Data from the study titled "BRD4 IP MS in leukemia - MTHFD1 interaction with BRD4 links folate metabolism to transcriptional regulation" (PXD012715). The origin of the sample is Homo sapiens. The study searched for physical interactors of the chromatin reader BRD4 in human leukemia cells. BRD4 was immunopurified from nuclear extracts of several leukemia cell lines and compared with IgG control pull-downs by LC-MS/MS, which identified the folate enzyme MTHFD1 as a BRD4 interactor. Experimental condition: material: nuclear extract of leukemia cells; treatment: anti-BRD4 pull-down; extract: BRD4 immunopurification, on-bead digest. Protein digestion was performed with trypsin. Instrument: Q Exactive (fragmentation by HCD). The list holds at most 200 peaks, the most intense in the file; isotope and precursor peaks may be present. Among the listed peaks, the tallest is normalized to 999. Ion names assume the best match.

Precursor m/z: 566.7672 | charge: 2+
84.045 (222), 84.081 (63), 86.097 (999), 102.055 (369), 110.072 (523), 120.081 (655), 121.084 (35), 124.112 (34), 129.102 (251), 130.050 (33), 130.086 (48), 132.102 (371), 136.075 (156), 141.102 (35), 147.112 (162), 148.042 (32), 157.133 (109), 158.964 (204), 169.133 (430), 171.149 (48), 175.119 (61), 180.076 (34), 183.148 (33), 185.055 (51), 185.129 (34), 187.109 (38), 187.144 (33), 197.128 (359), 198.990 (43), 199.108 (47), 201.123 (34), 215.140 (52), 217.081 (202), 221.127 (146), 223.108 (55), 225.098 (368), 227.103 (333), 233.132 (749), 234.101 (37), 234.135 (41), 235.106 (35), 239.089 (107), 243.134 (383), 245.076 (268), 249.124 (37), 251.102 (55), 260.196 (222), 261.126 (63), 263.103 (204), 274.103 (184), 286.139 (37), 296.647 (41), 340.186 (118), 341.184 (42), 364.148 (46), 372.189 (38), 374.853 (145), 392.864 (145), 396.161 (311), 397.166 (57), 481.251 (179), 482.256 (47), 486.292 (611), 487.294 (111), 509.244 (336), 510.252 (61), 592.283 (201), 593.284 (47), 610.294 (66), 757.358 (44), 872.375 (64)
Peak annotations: 84.05 = imm E-H2O, 86.10 = imm L/I, 102.06 = imm E, 110.07 = imm H, 120.08 = imm F, 121.08 = imm F+i, 132.10 = y1, 225.10 = b2, 243.13 = y2-H2O, 296.65 = b6-H2O^2, 364.15 = internal TFD, 372.19 = internal SGNI, 396.16 = b4, 397.17 = b4+i, 481.25 = a5, 482.26 = a5+i, 509.24 = b5, 510.25 = b5+i, 592.28 = b6-H2O, 593.28 = b6-H2O+i, 610.29 = b6, 757.36 = b7, 872.38 = b8
Assignment: HSGNITFDEI
Confidence: firm, 99%
Modified residues: none | Elemental formula: C49H73N13O18 | Intensity explained: 46% | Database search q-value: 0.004 | Protein's organism: Homo sapiens | Termini: one end was not made by the enzyme | Residues whose order the peaks leave open: H1-S2, G3-N4